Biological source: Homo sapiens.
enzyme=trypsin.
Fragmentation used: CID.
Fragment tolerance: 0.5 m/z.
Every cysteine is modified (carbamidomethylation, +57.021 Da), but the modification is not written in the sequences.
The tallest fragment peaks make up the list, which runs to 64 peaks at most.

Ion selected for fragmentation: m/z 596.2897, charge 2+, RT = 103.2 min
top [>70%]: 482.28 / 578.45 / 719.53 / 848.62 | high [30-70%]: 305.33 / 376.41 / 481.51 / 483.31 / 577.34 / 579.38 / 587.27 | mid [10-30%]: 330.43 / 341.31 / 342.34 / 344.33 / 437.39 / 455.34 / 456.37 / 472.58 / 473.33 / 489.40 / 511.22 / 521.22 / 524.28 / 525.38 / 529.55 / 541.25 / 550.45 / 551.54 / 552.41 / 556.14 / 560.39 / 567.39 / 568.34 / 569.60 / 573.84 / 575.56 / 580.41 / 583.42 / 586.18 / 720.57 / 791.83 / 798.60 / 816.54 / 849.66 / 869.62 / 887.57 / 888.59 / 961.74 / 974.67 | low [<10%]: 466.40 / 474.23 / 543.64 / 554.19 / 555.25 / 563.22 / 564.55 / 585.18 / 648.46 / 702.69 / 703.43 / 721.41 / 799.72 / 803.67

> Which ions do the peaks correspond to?
305.33 (y3), 376.41 (y4), 489.40 (y5), 719.53 (y7), 848.62 (y8), 961.74 (y9), 481.51 (y9^2+), 344.33 (b3), 473.33 (b4), 703.43 (b6), 816.54 (b7), 887.57 (b8), 974.67 (b9), 455.34 (b4-H2O), 587.27 (precursor-H2O^2+), 474.23 (b4 M+1), 720.57 (y7 M+1), 849.66 (y8 M+1), 888.59 (b8 M+1)

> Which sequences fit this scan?
DDLEETLASAK
Confidence: 0.99

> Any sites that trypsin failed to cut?
There are none.

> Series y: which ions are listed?
y3, y4, y5, y7, y8 and y9.